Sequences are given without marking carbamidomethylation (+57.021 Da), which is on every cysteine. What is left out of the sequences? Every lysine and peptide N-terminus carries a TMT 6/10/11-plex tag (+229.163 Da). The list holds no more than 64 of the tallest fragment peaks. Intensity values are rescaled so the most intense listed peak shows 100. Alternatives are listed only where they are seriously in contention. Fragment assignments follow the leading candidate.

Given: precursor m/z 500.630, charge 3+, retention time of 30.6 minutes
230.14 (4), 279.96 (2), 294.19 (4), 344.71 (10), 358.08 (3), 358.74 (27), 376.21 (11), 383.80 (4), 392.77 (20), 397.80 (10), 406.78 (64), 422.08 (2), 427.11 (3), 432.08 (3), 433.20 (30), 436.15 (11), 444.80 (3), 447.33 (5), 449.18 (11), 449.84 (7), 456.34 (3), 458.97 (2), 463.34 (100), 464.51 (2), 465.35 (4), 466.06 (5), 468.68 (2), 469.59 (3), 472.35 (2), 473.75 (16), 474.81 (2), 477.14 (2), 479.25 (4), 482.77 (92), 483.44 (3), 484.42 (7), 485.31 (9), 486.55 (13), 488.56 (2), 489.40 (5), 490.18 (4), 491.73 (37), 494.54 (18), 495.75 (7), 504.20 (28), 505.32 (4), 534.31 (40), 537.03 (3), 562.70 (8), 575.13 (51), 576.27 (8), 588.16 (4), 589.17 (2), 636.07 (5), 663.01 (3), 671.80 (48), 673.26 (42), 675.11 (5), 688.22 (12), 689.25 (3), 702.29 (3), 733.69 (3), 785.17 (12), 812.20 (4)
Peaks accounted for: y1 +K 376.21 | y2 +G 433.20 | y3 +A 504.20 | y4 +A 575.13 | y5 +L 688.22 | y5^2+ 344.71 | b3 +MVQ 588.16 | b5^2+ +SH 406.78 | b6^2+ +L 463.34 | b8^2+ +AA 534.31 | b9^2+ +G 562.70 | b5-H2O^2+ 397.80 | parent-H2O^3+ 494.54 | y3 isotope 505.32 | y4 isotope 576.27 | y5 isotope 689.25
Match: MVQSHLAAGK (confidence 0.99)
Modifications: only the fixed ones; Formula: C60[13C]8H116N16[15N]2O17S; Calculated monoisotopic mass: 1498.8696 Da; Bond coverage: 6 of 9; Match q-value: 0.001; Species: Mus musculus; Precursor neutral mass: 1498.868 Da

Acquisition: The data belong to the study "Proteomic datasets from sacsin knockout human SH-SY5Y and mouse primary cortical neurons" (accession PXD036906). Sample organism: Mus musculus. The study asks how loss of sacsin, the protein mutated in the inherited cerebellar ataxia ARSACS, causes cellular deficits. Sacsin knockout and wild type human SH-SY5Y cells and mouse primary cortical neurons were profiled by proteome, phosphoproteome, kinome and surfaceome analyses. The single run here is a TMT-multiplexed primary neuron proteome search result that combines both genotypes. Proteins were digested with trypsin. How were the ions fragmented? By CID. MS2 resolution: low (0.5 m/z tolerance).